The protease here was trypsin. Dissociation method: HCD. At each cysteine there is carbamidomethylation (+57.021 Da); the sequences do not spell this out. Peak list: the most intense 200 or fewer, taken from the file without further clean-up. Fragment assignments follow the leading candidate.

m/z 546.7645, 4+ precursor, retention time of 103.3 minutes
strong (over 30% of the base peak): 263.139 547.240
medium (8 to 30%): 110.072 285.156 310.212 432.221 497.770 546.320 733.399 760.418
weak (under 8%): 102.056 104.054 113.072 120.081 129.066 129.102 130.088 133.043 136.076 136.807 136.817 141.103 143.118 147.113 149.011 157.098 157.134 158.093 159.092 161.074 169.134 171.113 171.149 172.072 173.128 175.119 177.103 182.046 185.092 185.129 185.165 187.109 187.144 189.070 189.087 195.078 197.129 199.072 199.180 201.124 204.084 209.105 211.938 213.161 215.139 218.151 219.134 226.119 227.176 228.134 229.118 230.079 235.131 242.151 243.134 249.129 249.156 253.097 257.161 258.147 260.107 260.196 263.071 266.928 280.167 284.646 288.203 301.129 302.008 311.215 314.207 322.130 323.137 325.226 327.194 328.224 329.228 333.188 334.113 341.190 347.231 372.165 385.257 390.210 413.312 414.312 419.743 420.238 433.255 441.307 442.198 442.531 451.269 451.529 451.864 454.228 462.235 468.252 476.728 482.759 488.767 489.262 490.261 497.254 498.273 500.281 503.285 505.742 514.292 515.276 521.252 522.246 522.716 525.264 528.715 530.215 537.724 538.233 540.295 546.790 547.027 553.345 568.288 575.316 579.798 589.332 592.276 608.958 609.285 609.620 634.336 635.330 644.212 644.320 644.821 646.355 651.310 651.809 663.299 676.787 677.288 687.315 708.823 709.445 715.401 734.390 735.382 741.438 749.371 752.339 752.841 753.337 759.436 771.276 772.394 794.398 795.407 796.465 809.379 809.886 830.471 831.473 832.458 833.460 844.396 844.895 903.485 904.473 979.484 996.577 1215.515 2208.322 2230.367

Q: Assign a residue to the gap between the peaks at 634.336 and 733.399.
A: The interval measures 99.063 and matches valine (V), residue mass 99.068.

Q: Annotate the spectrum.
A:
y1: 175.119
y3: 390.210
y4: 521.252
y5: 634.336
y6: 733.399
y11²⁺: 651.310
y12²⁺: 708.823
y13²⁺: 752.339
y15²⁺: 844.396
y16³⁺: 608.958
b2: 197.129
b4: 497.254
b4²⁺: 249.129
b5: 568.288
b5²⁺: 284.646
b6²⁺: 341.190
b11: 1215.515
b12²⁺: 676.787
b12³⁺: 451.529
y1-NH3: 158.093
y6-H2O: 715.401
a2: 169.134
a5: 540.295
int YHA: 372.165
imm(M): 104.054
imm(H): 110.072
imm(C(cam)): 133.043
imm(Y): 136.076
b12³⁺ isotope: 451.864
y11²⁺ isotope: 651.809
b12²⁺ isotope: 677.288
y13²⁺ isotope: 752.841
y13²⁺ 2nd isotope: 753.337
y15²⁺ isotope: 844.895

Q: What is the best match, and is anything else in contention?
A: PVYHALSDCGDHVVIMNTR
Est. probability: 0.99

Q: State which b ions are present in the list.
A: b2, b4, b5, b6, b11 and b12.

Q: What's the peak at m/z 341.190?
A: mz=341.190; ion=b6²⁺; description=the first 6 residues (PVYHAL), charge 2+